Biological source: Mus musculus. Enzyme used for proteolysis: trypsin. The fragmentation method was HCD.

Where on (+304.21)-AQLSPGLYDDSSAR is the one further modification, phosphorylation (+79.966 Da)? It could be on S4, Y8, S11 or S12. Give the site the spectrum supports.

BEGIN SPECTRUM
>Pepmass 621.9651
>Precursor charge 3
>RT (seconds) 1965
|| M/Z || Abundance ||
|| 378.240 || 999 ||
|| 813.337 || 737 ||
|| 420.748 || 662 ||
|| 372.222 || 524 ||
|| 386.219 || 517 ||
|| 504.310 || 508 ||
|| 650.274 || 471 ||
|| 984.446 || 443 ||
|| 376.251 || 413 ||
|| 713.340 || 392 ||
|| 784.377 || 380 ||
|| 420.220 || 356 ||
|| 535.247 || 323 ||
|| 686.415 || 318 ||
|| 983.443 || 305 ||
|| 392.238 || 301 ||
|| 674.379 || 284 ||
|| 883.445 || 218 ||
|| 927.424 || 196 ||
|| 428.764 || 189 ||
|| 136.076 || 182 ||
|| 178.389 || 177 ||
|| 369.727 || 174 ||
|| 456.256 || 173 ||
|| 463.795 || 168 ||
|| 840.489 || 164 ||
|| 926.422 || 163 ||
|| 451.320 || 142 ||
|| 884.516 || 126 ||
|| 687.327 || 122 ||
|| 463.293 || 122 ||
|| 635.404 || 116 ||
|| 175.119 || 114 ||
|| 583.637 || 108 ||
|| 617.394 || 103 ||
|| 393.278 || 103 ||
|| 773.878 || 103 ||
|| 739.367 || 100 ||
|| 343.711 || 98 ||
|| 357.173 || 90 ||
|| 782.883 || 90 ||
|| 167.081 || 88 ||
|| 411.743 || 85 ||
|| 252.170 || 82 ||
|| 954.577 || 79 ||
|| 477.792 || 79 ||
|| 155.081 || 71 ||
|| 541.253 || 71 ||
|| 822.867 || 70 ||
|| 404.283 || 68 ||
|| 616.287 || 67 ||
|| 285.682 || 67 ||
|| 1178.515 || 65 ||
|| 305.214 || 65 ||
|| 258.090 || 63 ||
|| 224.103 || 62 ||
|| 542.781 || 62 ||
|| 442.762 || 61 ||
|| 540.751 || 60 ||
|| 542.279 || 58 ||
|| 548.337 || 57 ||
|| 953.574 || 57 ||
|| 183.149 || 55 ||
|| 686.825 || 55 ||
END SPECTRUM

y7 at 813.337, y8 at 926.422 and y9 at 983.443 can be matched with the modification on S4, but not with it on Y8. y4 at 420.220, y6 at 650.274 and y7 at 813.337 will fit S4 but will not fit S11. The assignment to S4 agrees with y4 at 420.220, y6 at 650.274 and y7 at 813.337, while the assignment to S12 does not. S4 carries the modification: (+304.21)-AQLS(+79.97)PGLYDDSSAR.

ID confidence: 0.99
Ion assignments:
813.34: y7
504.31: b2
650.27: y6
376.25: b1
420.22: y4
535.25: y5
686.42: b4-H3PO4
983.44: y9
136.08: Imm-Y
840.49: b6-H3PO4
926.42: y8
175.12: y1
617.39: b3
541.25: y10^2 iso1
616.29: p-NH3^3
305.21: cleaved tag
540.75: y10^2
953.57: b7-H3PO4